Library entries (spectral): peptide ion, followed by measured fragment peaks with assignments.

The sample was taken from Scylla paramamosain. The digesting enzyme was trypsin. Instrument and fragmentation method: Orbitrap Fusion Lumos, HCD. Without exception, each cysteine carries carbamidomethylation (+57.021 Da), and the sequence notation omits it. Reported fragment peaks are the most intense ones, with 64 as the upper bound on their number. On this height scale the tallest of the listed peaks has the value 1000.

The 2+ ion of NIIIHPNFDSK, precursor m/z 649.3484
101.071  185
102.055  104
110.071  748 <imm H>
120.081  140 <imm F>
127.087  285
129.102  548 <y1-H2O>
130.086  77 <y1-NH3>
136.076  374
141.102  94
147.113  128 <y1>
155.118  126
156.077  72
157.097  73
158.092  75
164.082  131
173.128  146
175.119  527
178.302  132
183.113  151
200.139  1000 <a2>
201.123  142
207.113  105
212.103  242
214.053  104
215.139  87
223.155  74
225.098  94
226.119  82
228.134  602 <b2>
234.135  87
234.145  276 <y2>
235.119  110
243.134  118
245.077  74
249.090  118
249.123  94
251.150  112
285.135  83
303.145  367
316.150  94
318.146  87
331.150  118
341.218  279 <b3>
359.171  76 <internal-PNF>
364.233  87 <internal-IIH>
373.045  122
391.055  172
401.039  79
419.050  111
456.184  132
466.167  112
474.198  219 <internal-PNFD>
484.178  169
496.240  106 <y4>
524.330  111
534.230  159
593.251  75 <y5-NH3>
610.283  152 <y5>
661.389  106
689.323  75 <y6-H2O>
704.357  96
707.335  669 <y6>
826.384  164 <y7-H2O>
844.392  102 <y7>
Est. probability: 99%

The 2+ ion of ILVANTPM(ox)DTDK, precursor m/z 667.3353
101.071  144
102.055  114
110.071  1000
112.087  118
120.081  218
127.087  497
129.102  506 <y1-H2O>
130.086  106 <y1-NH3>
136.076  767
141.102  107
143.118  106
147.113  194 <y1>
156.077  117
158.092  137
169.097  113
171.113  146
173.128  183
175.119  715
178.303  300
180.102  175
182.081  146
185.092  120
185.165  170
187.144  109
195.088  127
197.128  122
199.180  836 <a2>
201.123  189
212.103  112
225.098  155
227.175  667 <b2>
235.083  141
239.103  106
246.156  126
252.109  189
269.124  135
296.124  127
327.134  149
359.028  361
360.122  134
363.188  118 <y3>
402.246  216
478.215  124 <y4>
512.198  141
544.252  139
546.299  354
576.196  109
612.816  115
658.304  622 <y6-CH4SO>
661.326  185
717.331  139
722.302  404 <y6>
731.367  135
733.372  127
759.352  140 <y7-CH4SO>
776.353  228
846.373  191
939.416  351
944.432  203 <y9-CH4SO>
954.477  147
1008.426  134 <y9>
1043.500  150 <y10-CH4SO>
1060.508  131
1088.505  126
Est. probability: 99%

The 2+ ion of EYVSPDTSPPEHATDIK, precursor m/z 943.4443
110.071  128 <imm H>
129.102  81 <y1-H2O>
130.086  64 <y1-NH3>
136.076  228 <imm Y>
147.113  128 <y1>
157.097  90 <internal-SP-CO>
175.119  51
178.301  75
178.307  74
185.092  151 <internal-SP>
187.108  117 <internal-VS>
195.113  35 <internal-PP>
202.086  48
209.103  81 <internal-HA>
213.087  267 <internal-PD>
217.082  49 <internal-DT>
220.097  41
247.108  249
249.098  54 <internal-EH-H2O>
260.197  147 <y2>
265.118  1000 <a2>
267.108  58 <internal-EH>
270.108  40 <internal-ATD-H2O>
275.103  141 <b2-H2O>
282.108  47 <internal-SPD-H2O>
288.119  36 <internal-ATD>
293.113  398 <b2>
296.124  113 <internal-PDT-H2O>
296.160  38
300.119  78 <internal-SPD>
314.135  114 <internal-PDT>
324.155  135 <internal-PPE>
341.182  52
364.161  59 <internal-PEH>
365.146  57
366.140  52
374.171  40 <b3-H2O>
383.156  94
401.166  54 <internal-SPDT>
425.178  125 <internal-HATD>
433.219  100
435.199  39 <internal-PEHA>
461.215  130 <internal-PPEH>
476.272  62 <y4>
504.255  66
532.251  98 <internal-PPEHA>
538.260  39
547.307  81 <y5>
615.289  41
633.299  36 <internal-PPEHAT>
651.273  107 <internal-PEHATD>
684.366  89 <y6>
730.314  50
748.325  321
828.554  45
861.409  36
910.461  109 <y8>
989.505  58 <y9-H2O>
990.507  58 <y9-H2O 13C>
1007.515  278 <y9>
1094.548  34 <y10>
1095.550  39 <y10 13C>
1149.486  47
1408.671  37
Est. probability: 99%

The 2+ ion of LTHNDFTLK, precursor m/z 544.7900
102.055  137
110.071  888 <imm H>
120.081  134 <imm F>
127.087  128
129.102  1000 <y1-H2O>
130.086  449 <y1-NH3>
136.076  376
142.123  128
147.113  568 <y1>
166.061  91
175.119  382
178.306  121
186.123  195
187.144  230 <a2>
195.087  117
207.087  105
213.087  110
215.139  77 <b2>
224.114  73 <internal-HN-CO>
230.077  104 <internal-ND>
230.113  73
235.082  455
235.119  147
239.114  196 <internal-TH>
252.109  764 <internal-HN>
260.197  249 <y2>
283.140  98
316.176  75
334.187  77 <b3-H2O>
350.674  83
352.197  86 <b3>
361.244  146 <y3>
367.136  224 <internal-HND>
377.145  115 <internal-NDF>
386.145  80
415.172  122
429.216  122
434.208  92
437.724  366 <y7²⁺>
460.182  154
468.183  121 <internal-THND>
469.240  78
478.192  104 <internal-NDFT>
483.256  110
488.248  104 <y8²⁺>
500.282  268
508.312  157 <y4>
514.204  136 <internal-HNDF>
541.215  109
581.267  134 <b5>
597.241  272
615.251  205
623.339  111 <y5>
663.346  85
698.288  120
700.339  76 <a6>
710.325  94 <b6-H2O>
720.366  361
728.335  167 <b6>
737.382  426 <y6>
811.371  139 <b7-H2O>
857.423  138
874.440  190 <y7>
954.478  521
Est. probability: 99%

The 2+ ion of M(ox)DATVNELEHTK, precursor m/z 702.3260
101.071  93
102.055  85 <imm E>
110.071  1000 <imm H>
112.087  68
120.081  110
127.087  227
129.066  85
129.102  406 <y1-H2O>
130.086  120 <y1-NH3>
136.076  376
147.113  126 <y1>
153.066  81
155.081  86
158.092  92
171.076  100
173.128  113
175.119  404
178.304  166
185.165  124
195.088  66
199.071  235 <b2-CH4SO>
201.123  88
207.113  103
214.118  69
217.064  189
221.103  81
225.098  68
235.082  68
235.108  91
239.114  236
242.077  79
242.113  109
244.093  147
245.059  66 <b2-H2O>
248.160  137 <y2>
252.098  84
252.109  78
258.145  100
263.070  511 <b2>
267.109  156
270.108  295 <b3-CH4SO>
272.171  76
286.103  175
334.107  272 <b3>
353.145  81
357.176  76 <internal-NEL>
367.209  225 <y3-H2O>
385.219  302 <y3>
417.144  136 <b4-H2O>
442.241  77
496.250  77 <y4-H2O>
499.262  114
514.261  102 <y4>
586.294  117
627.346  99 <y5>
638.277  65
790.384  129
852.420  67 <y7-H2O>
870.430  188 <y7>
919.447  79
969.501  79 <y8>
1070.545  78 <y9>
1091.488  86
1204.542  66
Est. probability: 99%

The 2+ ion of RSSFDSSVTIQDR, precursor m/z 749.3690
101.071  95 <imm Q>
110.071  355
112.087  182 <imm R-NH3>
115.087  87
116.071  85
120.081  329 <imm F>
127.087  172
129.102  235
136.076  178
147.076  73 <internal-SS-CO>
147.113  66
157.108  106 <y1-H2O>
158.092  237 <y1-NH3>
175.071  95 <internal-SS>
175.119  1000 <y1>
178.304  235
187.144  108
199.119  175
207.113  69 <internal-SF-CO>
226.082  121
227.066  69
227.114  112 <b2-NH3>
235.108  67 <internal-SF>
244.093  95 <internal-QD>
244.165  238
263.103  67 <internal-FD>
272.172  327
273.119  68 <y2-NH3>
286.151  77
303.177  66 <a3>
331.220  97
341.109  95
357.177  93 <internal-IQD>
359.120  99
383.168  68
384.151  88
401.178  90 <y3-NH3>
478.241  72 <b4>
521.284  95
531.288  140 <y4>
576.241  257 <b5-NH3>
593.267  465 <b5>
605.303  73
632.336  72 <y5>
680.298  65 <b6>
740.362  117 <p-H2O²⁺>
740.854  232 <p-NH3²⁺>
758.412  65
759.419  71
767.331  179 <b7>
818.437  73 <y7>
838.404  155 <a8>
866.400  122 <b8>
905.468  417 <y8>
923.415  78
939.450  111 <a9>
949.437  127 <b9-H2O>
967.447  118 <b9>
1020.495  114 <y9>
1052.536  153
1167.563  63 <y10>
1254.596  92 <y11>
1323.616  143 <b12>
1341.629  157 <y12>
Est. probability: 99%